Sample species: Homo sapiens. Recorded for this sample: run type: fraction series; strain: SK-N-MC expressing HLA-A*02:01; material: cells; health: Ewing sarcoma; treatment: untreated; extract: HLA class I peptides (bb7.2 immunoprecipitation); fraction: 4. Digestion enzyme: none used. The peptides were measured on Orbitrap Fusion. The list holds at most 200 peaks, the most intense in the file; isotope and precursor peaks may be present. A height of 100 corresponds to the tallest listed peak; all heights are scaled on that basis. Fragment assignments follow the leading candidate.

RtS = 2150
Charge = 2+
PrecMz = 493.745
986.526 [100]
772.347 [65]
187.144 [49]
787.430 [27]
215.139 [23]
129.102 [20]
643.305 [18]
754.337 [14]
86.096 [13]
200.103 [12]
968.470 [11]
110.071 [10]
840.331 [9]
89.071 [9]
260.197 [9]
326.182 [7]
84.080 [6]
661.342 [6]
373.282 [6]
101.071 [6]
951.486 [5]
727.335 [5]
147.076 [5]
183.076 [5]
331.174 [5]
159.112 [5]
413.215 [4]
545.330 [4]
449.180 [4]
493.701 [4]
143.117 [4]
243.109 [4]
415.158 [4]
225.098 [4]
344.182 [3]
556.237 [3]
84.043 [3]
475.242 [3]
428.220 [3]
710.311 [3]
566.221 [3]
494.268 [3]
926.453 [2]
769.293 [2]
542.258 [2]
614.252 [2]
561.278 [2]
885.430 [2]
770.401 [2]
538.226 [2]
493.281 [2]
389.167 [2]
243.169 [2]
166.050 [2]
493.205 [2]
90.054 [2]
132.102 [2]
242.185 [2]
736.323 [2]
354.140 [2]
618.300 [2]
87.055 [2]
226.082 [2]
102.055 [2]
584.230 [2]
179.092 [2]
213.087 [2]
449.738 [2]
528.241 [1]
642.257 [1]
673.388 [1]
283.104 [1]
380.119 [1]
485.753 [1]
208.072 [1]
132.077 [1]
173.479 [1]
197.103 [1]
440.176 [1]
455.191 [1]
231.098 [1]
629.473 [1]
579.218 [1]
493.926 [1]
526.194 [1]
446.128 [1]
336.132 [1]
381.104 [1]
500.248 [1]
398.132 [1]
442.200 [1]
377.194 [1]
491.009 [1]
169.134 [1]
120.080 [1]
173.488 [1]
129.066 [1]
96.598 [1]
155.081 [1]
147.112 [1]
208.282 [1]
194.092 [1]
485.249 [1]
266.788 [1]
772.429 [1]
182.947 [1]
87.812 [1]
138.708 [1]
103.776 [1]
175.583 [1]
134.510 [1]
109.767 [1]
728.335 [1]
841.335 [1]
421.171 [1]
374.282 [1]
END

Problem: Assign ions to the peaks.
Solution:
imm(E-H2O)	84.043
imm(L/I)	86.096
imm(E)	102.055
imm(H)	110.071
y1	132.102
a2	187.144
b2	215.139
y3	326.182
int ESH-H2O	336.132
b3	344.182
int ESH	354.140
y4	413.215
int TESH	455.191
y5	542.258
y6	643.305
y7-H2O	754.337
y7	772.347
y8	885.430

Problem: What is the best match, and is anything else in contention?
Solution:
* TLETESHGL (confidence 99%)
Probably mixed in: AQNQGDIKL, charge 2, m/z 493.77; its peaks: b2 200.103, y2 260.197, y3 373.282, y5 545.330, b6 614.252, y6 673.388, b7 727.335, y7 787.430